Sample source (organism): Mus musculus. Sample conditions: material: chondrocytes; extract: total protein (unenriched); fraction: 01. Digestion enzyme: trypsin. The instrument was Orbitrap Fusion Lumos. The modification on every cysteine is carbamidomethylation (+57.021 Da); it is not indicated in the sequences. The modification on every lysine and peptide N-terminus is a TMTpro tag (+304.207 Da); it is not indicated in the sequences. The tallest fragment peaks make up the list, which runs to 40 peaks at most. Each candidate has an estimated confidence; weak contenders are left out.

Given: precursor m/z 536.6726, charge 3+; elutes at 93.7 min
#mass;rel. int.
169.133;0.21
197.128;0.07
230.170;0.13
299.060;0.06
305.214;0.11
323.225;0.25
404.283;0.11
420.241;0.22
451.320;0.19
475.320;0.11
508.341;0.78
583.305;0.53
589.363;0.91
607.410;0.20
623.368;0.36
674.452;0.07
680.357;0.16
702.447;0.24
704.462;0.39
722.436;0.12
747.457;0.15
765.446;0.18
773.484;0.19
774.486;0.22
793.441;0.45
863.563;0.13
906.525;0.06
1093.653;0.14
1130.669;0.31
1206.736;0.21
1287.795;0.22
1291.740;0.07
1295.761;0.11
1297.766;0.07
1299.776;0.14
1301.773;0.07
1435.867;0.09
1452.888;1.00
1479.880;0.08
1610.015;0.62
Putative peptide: GINIALVN(deam)GK
How sure: confident
Mods: deamidation on N8
Chemical formula: C60[13C]14H128N14[15N]4O20
Theoretical neutral mass: 1606.9903 Da
Intensity explained: 32%
Backbone bonds with an ion: 8 of 9
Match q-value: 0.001
Protein match: Protein FAM3C (Fam3c, Q91VU0)
Organism: Mus musculus
Order not shown by the fragments: G1-I2
Labelled peaks:
m/z 305.214: cleaved tag
m/z 451.320: y1
m/z 475.320: b2
m/z 508.341: y2
m/z 589.363: b3
m/z 623.368: y3
m/z 674.452: a4
m/z 702.447: b4
m/z 722.436: y4
m/z 773.484: b5